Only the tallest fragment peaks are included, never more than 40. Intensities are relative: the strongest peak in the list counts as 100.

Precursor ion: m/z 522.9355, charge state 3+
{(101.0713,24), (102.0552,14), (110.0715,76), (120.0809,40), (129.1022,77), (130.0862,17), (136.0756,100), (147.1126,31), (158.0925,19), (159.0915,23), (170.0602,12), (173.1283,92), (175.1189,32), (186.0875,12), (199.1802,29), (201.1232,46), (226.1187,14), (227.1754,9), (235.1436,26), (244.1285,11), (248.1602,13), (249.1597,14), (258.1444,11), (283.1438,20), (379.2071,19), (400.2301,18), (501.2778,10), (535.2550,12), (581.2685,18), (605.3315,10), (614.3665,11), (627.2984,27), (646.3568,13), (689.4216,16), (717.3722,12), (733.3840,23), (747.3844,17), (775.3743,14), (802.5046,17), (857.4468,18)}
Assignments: [(147.1126, "y1+ +K"), (535.2550, "y8++"), (627.2984, "y10++ +PS"), (201.1232, "b2+ +TV"), (129.1022, "y1-H2O+"), (130.0862, "y1-NH3+"), (258.1444, "y2-H2O+"), (173.1283, "a2+"), (101.0713, "immonium Q"), (102.0552, "immonium E"), (110.0715, "immonium H"), (136.0756, "immonium Y")]
Peptide: TVLPSHLDHYQEK
Estimated confidence: 0.90
Not ruled out: n/a
Calculated mass: 1565.7838 Da | Backbone bonds with an ion: 4 of 12 | Protein match: RE53401p (Dmel\CG1142, Q8STI6) | Residues: 217-229 | Protein's organism: Drosophila melanogaster

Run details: The origin of the sample is Drosophila melanogaster. Digestion of the proteins employed trypsin. Setup: Q Exactive, HCD.